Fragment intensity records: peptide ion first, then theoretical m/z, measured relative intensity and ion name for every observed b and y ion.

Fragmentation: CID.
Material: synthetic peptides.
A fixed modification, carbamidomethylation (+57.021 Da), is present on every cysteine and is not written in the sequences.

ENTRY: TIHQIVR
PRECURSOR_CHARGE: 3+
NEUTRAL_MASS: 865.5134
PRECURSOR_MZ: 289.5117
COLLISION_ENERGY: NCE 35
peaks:
{175.119, 7} y1
{215.139, 11} b2
{240.632, 4} b4++
{258.169, 7} y4++
{274.187, 25} y2
{326.698, 100} y5++
{352.198, 7} b3
{383.240, 95} y6++
{387.271, 4} y3
{515.330, 1} y4
$$$$

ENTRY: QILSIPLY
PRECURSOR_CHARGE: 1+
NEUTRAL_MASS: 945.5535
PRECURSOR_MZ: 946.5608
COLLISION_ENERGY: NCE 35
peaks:
{355.234, 14} b3
{392.218, 54} y3
{442.266, 18} b4
{505.302, 7} y4
{555.350, 100} b5
{592.334, 4} y5
{652.403, 5} b6
{705.418, 7} y6
{765.487, 26} b7
$$$$

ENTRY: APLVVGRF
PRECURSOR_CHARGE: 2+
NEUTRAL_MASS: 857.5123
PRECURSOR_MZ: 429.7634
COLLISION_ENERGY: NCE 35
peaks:
{166.086, 5} y1
{169.097, 14} b2
{282.181, 22} b3
{322.187, 2} y2
{345.719, 6} y6++
{347.224, 8} b7++
{379.209, 41} y3
{381.250, 42} b4
{394.245, 72} y7++
{478.277, 100} y4
{480.318, 21} b5
{537.340, 1} b6
{577.346, 51} y5
{690.430, 33} y6
{693.441, 5} b7
{787.482, 1} y7
$$$$

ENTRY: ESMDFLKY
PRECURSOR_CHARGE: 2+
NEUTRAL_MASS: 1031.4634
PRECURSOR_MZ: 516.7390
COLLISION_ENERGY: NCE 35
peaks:
{182.081, 81} y1
{217.082, 46} b2
{285.668, 3} y4++
{310.176, 46} y2
{348.122, 9} b3
{408.702, 9} y6++
{423.260, 16} y3
{426.202, 59} b7++
{452.218, 4} y7++
{463.149, 18} b4
{570.329, 14} y4
{610.218, 12} b5
{685.356, 32} y5
{723.302, 79} b6
{816.396, 96} y6
{851.397, 100} b7
{903.428, 1} y7
$$$$

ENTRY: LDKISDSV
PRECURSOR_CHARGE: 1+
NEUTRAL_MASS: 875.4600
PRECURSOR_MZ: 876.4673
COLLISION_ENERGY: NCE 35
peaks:
{357.213, 12} b3
{470.297, 55} b4
{520.261, 5} y5
{557.329, 18} b5
{648.356, 23} y6
{672.356, 100} b6
{759.388, 41} b7
{763.383, 3} y7
$$$$

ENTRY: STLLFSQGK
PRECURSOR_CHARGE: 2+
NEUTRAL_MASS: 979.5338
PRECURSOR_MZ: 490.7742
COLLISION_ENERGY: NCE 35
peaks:
{189.087, 14} b2
{204.134, 5} y2
{302.171, 26} b3
{332.193, 9} y3
{396.734, 30} y7++
{415.255, 44} b4
{419.225, 42} y4
{447.258, 2} y8++
{562.324, 20} b5
{566.293, 100} y5
{649.356, 6} b6
{679.377, 66} y6
{777.414, 5} b7
{792.461, 55} y7
{834.436, 2} b8
$$$$

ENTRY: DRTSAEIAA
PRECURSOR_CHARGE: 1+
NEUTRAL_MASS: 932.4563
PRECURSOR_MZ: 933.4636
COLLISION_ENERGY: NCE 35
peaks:
{531.252, 2} b5
{660.295, 18} b6
{773.379, 4} b7
{818.437, 100} y8
{844.416, 10} b8
$$$$

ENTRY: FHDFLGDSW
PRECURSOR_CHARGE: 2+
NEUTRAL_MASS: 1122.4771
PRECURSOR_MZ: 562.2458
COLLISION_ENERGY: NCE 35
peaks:
{205.097, 48} y1
{274.119, 5} b4++
{285.135, 5} b2
{292.129, 49} y2
{400.162, 6} b3
{407.156, 5} y3
{416.685, 2} b7++
{460.201, 12} b8++
{464.178, 24} y4
{488.712, 3} y8++
{547.230, 24} b4
{577.262, 11} y5
{660.314, 60} b5
{717.336, 15} b6
{724.330, 3} y6
{832.362, 60} b7
{839.357, 3} y7
{919.394, 100} b8
$$$$

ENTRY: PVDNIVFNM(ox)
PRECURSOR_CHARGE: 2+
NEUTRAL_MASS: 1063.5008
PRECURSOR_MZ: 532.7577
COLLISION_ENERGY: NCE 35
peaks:
{166.053, 5} y1
{280.096, 27} y2
{312.155, 9} b3
{426.198, 11} b4
{427.165, 98} y3
{526.233, 14} y4
{539.282, 25} b5
{638.351, 100} b6
{639.317, 32} y5
{785.419, 27} b7
{899.462, 7} b8
$$$$

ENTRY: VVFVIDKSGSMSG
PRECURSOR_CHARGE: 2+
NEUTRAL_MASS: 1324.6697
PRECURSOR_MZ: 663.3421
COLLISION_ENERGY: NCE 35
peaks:
{199.144, 5} b2
{294.112, 6} y3
{346.213, 32} b3
{381.144, 6} y4
{384.663, 2} y8++
{401.247, 2} b7++
{438.165, 8} y5
{441.205, 3} y9++
{444.763, 2} b8++
{445.281, 51} b4
{473.274, 4} b9++
{490.740, 3} y10++
{516.790, 7} b10++
{525.197, 18} y6
{558.365, 43} b5
{564.274, 71} y11++
{582.310, 16} b11++
{613.808, 6} y12++
{625.826, 71} b12++
{653.292, 26} y7
{673.392, 12} b6
{768.319, 83} y8
{801.487, 20} b7
{881.403, 100} y9
{888.519, 18} b8
{945.540, 19} b9
{980.472, 32} y10
{1032.572, 24} b10
{1127.540, 60} y11
{1163.613, 34} b11
$$$$

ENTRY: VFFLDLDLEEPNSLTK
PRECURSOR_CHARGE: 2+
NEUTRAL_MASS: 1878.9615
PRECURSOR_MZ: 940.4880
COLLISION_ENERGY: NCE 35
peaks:
{361.245, 3} y3
{394.213, 7} b3
{448.277, 4} y4
{507.297, 4} b4
{562.320, 2} y5
{622.324, 11} b5
{659.372, 100} y6
{735.408, 19} b6
{788.415, 82} y7
{817.420, 22} y14++
{850.435, 24} b7
{917.457, 61} y8
{963.519, 24} b8
{1030.542, 33} y9
{1092.561, 54} b9
{1145.568, 49} y10
{1221.604, 54} b10
{1258.652, 18} y11
{1373.679, 23} y12
{1432.699, 2} b12
{1486.764, 7} y13
{1519.731, 4} b13
{1632.816, 7} b14
{1633.832, 12} y14
{1733.863, 5} b15
$$$$

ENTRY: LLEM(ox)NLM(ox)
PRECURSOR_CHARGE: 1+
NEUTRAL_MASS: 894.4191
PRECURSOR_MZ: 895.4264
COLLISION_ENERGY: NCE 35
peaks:
{279.137, 2} y2
{356.218, 2} b3
{393.180, 6} y3
{503.253, 13} b4
{540.216, 26} y4
{617.296, 26} b5
{669.258, 23} y5
{730.380, 100} b6
{782.342, 3} y6
$$$$

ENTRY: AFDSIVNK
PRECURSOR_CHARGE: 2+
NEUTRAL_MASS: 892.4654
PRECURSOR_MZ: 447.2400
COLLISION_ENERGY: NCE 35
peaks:
{147.113, 2} y1
{219.113, 28} b2
{261.156, 8} y2
{334.140, 12} b3
{360.224, 14} y3
{411.721, 6} y7++
{421.172, 3} b4
{473.308, 5} y4
{534.256, 9} b5
{560.340, 16} y5
{633.324, 4} b6
{675.367, 100} y6
{747.367, 4} b7
{822.436, 2} y7
$$$$